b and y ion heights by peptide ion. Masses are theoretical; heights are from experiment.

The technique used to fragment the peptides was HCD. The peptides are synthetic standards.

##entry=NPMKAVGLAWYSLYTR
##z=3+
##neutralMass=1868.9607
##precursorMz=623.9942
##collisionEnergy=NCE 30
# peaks
175.12	72 y1
212.10	22 b2
276.17	56 y2
343.14	39 b3
401.71	39 y6++
439.23	219 y3
441.75	42 b9++
494.75	20 y7++
534.79	56 b10++
542.28	49 b5
552.31	235 y4
639.35	999 y5
641.34	75 b6
698.37	62 b7
802.41	819 y6
811.45	113 b8
882.49	342 b9
988.49	284 y7
1059.53	76 y8
1068.57	90 b10

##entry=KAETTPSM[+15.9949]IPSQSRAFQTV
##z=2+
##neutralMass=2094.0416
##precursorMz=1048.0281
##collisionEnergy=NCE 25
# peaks
329.18	189 b3
430.23	142 b4
531.28	722 b5
765.88	83 b14++
782.89	175 y14++
801.40	88 b15++
862.40	159 b8
874.94	303 b16++
938.96	585 b17++
948.46	200 y17++
975.48	757 b9
983.98	225 y18++
989.49	469 b18++
1120.57	999 y10

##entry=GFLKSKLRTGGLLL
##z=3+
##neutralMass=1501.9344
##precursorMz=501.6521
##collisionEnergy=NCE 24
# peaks
132.10	285 y1
205.10	18 b2
245.19	74 y2
318.18	7 b3
446.28	4 b4
465.80	3 b8++
533.31	3 b5
573.34	22 b11++
593.39	6 y11++
629.89	798 b12++
649.93	12 y12++
661.40	2 b6
686.43	999 b13++
1258.76	3 b12